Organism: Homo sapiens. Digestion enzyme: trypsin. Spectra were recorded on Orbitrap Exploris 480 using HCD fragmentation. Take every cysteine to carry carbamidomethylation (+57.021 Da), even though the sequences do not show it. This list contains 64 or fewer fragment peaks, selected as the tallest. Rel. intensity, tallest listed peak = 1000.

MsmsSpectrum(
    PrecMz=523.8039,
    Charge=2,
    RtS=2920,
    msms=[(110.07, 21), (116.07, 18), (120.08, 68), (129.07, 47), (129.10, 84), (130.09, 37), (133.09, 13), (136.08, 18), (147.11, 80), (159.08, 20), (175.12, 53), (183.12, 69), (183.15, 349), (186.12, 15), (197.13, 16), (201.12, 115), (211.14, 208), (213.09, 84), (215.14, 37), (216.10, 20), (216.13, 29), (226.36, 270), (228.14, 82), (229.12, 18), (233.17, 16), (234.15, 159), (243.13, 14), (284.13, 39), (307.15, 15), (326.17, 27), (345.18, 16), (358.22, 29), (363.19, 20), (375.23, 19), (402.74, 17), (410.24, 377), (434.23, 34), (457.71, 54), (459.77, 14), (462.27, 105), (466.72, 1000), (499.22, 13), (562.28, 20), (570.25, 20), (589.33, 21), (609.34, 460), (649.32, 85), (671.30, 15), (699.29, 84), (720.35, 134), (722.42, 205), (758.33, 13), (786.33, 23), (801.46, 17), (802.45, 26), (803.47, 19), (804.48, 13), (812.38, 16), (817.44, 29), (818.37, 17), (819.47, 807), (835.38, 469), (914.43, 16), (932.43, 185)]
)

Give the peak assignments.
| m/z | ion |
|---|---|
| 175.12 | y1 |
| 375.23 | y3 |
| 462.27 | y4 |
| 609.34 | y5 |
| 722.42 | y6 |
| 819.47 | y7 |
| 410.24 | y7++ |
| 459.77 | y8++ |
| 129.07 | b2 |
| 228.14 | b3 |
| 801.46 | y7-H2O |
| 802.45 | y7-NH3 |
| 120.08 | F immonium |

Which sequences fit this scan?
GAVPLFSTVR
Probability: 99%
Other contenders: none found

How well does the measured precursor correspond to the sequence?
By calculation the m/z is 523.8033, which means an error of +1.2 ppm.

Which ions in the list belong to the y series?
y1, y3, y4, y5, y6, y7 and y8.

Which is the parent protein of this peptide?
Protein TANC2 (TANC2, Q9HCD6), residues 1067 to 1076.